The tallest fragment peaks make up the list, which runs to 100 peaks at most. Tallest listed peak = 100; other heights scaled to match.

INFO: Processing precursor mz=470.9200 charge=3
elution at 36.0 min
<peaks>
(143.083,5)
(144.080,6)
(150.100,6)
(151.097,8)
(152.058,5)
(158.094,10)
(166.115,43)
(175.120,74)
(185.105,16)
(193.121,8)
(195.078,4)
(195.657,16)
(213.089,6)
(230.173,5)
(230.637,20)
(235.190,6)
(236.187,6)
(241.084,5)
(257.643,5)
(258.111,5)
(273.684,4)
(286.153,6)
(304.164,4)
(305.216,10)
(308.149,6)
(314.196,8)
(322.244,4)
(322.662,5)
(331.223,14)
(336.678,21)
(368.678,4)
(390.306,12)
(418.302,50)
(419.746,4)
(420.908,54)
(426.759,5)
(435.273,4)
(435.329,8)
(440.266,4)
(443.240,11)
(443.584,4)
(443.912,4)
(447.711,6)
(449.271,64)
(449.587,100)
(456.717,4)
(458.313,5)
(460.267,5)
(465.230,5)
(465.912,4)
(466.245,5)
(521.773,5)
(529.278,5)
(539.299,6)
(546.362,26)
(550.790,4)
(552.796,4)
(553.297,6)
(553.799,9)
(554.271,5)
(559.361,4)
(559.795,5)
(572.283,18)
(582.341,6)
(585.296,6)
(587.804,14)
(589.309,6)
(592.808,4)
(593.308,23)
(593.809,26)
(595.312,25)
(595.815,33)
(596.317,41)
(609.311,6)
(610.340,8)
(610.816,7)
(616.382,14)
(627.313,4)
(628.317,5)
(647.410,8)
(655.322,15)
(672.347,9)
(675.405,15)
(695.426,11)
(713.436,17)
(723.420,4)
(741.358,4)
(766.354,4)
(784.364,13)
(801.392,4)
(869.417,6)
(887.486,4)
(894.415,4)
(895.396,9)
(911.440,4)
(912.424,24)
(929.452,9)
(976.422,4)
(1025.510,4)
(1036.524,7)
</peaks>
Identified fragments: 175.12 (y1 +R) | 331.22 (y2 +R) | 166.12 (y2²⁺) | 460.27 (y3 +E) | 230.64 (y3²⁺) | 589.31 (y4 +E) | 368.68 (y5²⁺ +M[Oxidation]) | 418.30 (b1 +[TMTpro]-I) | 546.36 (b2 +Q) | 675.41 (b3 +E) | 158.09 (y1-NH3) | 314.20 (y2-NH3) | 443.24 (y3-NH3) | 572.28 (y4-NH3) | 286.15 (y4-H2O²⁺) | 672.35 (y5-CH4SO) | 336.68 (y5-CH4SO²⁺) | 801.39 (y6-CH4SO) | 929.45 (y7-CH4SO) | 976.42 (y7-NH3) | 887.49 (b5-CH4SO) | 390.31 (a1) | 647.41 (a3) | 449.59 (prec-CH4SO³⁺) | 305.22 (tag ion)
Best hit: [TMTpro]-IQEM[Oxidation]EERR
Est. probability: 99%
Other possibilities: -
Elemental formula: C51[13C]7H100N16[15N]2O20S; Calculated monoisotopic mass: 1409.7258 Da; Intensity explained: 41%; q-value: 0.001; Neutral mass: 1409.738 Da

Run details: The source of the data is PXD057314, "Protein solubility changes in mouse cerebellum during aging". Organism of origin: Mus musculus. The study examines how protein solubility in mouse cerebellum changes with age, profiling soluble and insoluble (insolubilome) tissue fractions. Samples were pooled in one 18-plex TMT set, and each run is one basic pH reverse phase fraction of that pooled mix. The sample: run type: fraction series; material: cerebellum; fraction: 42. Peptides were generated by digestion with trypsin. Spectra were recorded on Orbitrap Exploris 480 using HCD fragmentation.